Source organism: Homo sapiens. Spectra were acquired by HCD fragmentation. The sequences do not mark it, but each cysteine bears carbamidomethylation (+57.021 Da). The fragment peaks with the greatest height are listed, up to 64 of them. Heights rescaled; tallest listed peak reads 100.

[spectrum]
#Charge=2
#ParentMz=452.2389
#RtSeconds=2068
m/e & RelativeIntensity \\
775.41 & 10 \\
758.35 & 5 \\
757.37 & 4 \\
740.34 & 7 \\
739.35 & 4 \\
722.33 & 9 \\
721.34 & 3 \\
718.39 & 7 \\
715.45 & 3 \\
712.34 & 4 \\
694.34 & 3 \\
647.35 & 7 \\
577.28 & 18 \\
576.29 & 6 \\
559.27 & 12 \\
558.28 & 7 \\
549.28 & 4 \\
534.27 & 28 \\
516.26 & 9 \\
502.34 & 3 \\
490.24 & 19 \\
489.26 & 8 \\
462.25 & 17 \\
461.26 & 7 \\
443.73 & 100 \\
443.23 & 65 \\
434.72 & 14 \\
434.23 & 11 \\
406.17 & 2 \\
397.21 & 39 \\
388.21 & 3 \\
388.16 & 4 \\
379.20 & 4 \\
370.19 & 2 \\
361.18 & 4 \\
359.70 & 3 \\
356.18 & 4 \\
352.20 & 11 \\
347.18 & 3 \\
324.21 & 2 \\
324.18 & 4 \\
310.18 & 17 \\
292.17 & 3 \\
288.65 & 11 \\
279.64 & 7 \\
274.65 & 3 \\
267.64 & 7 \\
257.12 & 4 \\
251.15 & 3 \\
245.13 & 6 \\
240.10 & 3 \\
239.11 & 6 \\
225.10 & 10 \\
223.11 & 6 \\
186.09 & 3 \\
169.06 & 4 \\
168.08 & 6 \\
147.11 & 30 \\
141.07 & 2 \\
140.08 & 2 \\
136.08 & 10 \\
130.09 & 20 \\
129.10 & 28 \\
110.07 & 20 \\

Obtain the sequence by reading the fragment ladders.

The neutral mass of the precursor (m/z 452.2389, 2+) is 902.463 Da.

Take water plus a proton (19.018) as the start and read the y series from the C-terminus:
y1 147.11: +128.09 = K
y2 310.18: +163.07 = Y
y3 397.21: +87.03 = S
y4 534.27: +137.06 = H
y5 647.35: +113.08 = L/I
y6 718.39: +71.04 = A
y7 775.41: +57.02 = G
Gap from the last y ion to MH+: 128.06 = Q

b ions, from the N-terminus, starting at a proton (1.007):
b2 186.09: +185.08 = perhaps A + N, or G + Q (order unknown)
b3 257.12: +71.03 = A
b? 757.37: +500.25 = an open gap
From the final b ion to the full peptide (MH+, water subtracted): 128.09 = K

Matched to QGALHSYK, 902.461 Da calc. These steps cannot tell L from I.

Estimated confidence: firm
What each peak is: precursor-NH3 2+ (443.73); precursor-H2O 2+ (443.23); y3 (397.21); y1 (147.11); y4 (534.27); y1-H2O (129.10); Imm-H (110.07); y1-NH3 (130.09); b5-NH3 (490.24); b6-NH3 (577.28); y2 (310.18); b4-H2O (352.20); b6-H2O 2+ (288.65); Imm-Y (136.08); y7 (775.41); HS internal (225.10); y4-H2O (516.26); b5-H2O (489.26); y6 (718.39); y5 (647.35); y4 2+ (267.64); b7-NH3 (740.34); b5-H2O 2+ (245.13); b2-H2O (168.08); b3-H2O (239.11); b6-H2O (576.29); b7-H2O (739.35); b3 (257.12); HSY internal (388.16); b2-NH3 (169.06); y5 2+ (324.18); b7 (757.37); y3-H2O (379.20); LH internal (251.15); b2 (186.09); b3-NH3 (240.10); y6 2+ (359.70); y7 2+ (388.21); y2-H2O (292.17)